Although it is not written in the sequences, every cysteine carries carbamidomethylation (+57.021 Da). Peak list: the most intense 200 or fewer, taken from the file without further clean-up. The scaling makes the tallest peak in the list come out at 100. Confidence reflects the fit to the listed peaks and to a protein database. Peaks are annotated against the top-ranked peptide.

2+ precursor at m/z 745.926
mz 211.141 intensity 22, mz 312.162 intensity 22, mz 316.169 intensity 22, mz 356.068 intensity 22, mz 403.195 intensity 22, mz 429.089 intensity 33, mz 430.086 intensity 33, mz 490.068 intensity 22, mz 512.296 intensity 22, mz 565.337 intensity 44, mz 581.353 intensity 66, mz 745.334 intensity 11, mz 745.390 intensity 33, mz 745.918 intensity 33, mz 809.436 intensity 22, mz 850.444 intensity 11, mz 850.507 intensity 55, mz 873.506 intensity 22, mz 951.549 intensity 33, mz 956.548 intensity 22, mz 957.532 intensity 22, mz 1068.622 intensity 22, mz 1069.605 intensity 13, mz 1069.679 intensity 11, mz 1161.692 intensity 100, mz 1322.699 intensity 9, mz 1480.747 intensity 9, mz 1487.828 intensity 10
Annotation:
565.34 → y5
850.51 → y8 +SVV
951.55 → y9 +T
1161.69 → y11 +PL
581.35 → y11^2
809.44 → b8-H2O
Proposed peptide: LSEPLTSVVFGTIK, probability 90%
Modified residues: none
Elemental formula: C69H115N15O21
Calculated mass: 1489.8392 Da
Share of listed intensity explained: 42%
Observed mass: 1489.837 Da
Order taken from the database: L1-E3, P4-L5, S7-V9, F10-K14

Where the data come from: Conditions of this sample: organism: Schwanniomyces etchellsii; strain: CECT 11406; material: yeast cells. Enzyme used for proteolysis: trypsin. Note that the instrument was TripleTOF 6600+.